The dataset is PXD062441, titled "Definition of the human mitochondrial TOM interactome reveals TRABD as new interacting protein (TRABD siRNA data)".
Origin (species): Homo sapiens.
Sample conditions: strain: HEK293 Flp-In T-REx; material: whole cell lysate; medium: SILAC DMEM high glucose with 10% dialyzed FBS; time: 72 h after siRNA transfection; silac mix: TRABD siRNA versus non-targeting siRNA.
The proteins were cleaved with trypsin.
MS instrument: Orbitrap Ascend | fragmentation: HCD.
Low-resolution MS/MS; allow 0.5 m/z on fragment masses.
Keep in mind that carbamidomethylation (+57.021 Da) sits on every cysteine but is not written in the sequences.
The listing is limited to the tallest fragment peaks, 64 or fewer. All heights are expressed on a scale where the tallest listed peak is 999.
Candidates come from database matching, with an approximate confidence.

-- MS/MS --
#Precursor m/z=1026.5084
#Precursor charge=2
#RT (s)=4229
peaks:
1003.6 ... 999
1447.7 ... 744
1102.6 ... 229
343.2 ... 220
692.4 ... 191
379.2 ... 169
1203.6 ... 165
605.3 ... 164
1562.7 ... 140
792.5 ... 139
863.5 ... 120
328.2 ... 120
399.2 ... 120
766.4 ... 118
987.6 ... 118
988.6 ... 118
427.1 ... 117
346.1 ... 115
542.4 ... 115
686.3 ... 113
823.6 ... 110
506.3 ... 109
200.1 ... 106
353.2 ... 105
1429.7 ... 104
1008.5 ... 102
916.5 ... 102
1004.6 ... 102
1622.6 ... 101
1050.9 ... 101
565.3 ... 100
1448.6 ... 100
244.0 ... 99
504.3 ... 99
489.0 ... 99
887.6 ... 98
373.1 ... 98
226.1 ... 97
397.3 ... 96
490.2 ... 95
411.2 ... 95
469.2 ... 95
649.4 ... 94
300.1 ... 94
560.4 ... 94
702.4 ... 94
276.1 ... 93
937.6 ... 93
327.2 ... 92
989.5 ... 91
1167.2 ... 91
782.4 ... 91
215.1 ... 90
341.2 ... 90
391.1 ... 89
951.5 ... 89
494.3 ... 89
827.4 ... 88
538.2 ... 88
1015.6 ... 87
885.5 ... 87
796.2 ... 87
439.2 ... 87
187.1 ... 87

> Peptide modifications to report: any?
Yes, the following: a heavy SILAC label on R17.

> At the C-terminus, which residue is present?
Arginine, symbol R.

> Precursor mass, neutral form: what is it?
The expression (m/z − 1.00728) × 2 evaluates to 2051.002 Da.

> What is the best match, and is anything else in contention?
{"VDQFDPFTVPTISFICR[Label:13C(6)15N(4)]": "99%"}

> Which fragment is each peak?
1003.6: y8, 1447.7: y12 or b13, 1102.6: y9, 343.2: b3, 692.4: y5, 1203.6: y10, 605.3: b5 or y4, 1562.7: y13, 328.2: y2-17, 1429.7: b13-18, 1004.6: y8 isotope, 490.2: b4, 702.4: b6, 327.2: y2-18, 215.1: b2, 187.1: a2

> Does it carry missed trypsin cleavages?
Missed sites: 0.

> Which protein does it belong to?
DNA primase small subunit (PRIM1, P49642), residues 339 to 355.

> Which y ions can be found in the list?
y5, y8, y9, y10 and y13.